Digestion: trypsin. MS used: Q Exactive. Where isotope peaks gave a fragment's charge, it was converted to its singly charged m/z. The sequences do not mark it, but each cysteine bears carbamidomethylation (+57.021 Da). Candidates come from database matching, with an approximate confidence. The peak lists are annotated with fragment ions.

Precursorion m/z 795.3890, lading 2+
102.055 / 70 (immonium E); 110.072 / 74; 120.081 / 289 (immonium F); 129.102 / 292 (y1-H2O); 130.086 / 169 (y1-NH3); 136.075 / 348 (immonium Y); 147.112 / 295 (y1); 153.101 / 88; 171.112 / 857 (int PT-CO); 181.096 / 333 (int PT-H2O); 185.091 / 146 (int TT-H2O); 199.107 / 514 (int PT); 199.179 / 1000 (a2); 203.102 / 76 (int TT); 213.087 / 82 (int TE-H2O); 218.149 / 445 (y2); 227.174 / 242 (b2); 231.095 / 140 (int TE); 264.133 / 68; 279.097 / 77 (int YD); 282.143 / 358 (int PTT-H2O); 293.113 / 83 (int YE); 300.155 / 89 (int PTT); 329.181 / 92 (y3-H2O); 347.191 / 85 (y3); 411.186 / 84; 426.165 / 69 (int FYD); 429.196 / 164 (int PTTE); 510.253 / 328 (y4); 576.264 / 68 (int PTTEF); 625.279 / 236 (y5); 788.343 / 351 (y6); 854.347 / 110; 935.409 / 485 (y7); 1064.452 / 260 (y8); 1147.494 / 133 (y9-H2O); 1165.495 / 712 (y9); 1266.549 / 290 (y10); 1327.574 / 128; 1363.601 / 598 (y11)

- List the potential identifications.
  IIPTTEFYDYEAK
Certainty: very strong, 99%

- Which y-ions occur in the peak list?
  y1, y2, y3, y4, y5, y6, y7, y8, y9, y10 and y11.

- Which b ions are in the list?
  b2.

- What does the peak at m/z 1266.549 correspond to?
  mz=1266.549; ion=y10; description=the last 10 residues (TTEFYDYEAK), charge 1+

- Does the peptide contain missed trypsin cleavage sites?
  None were missed.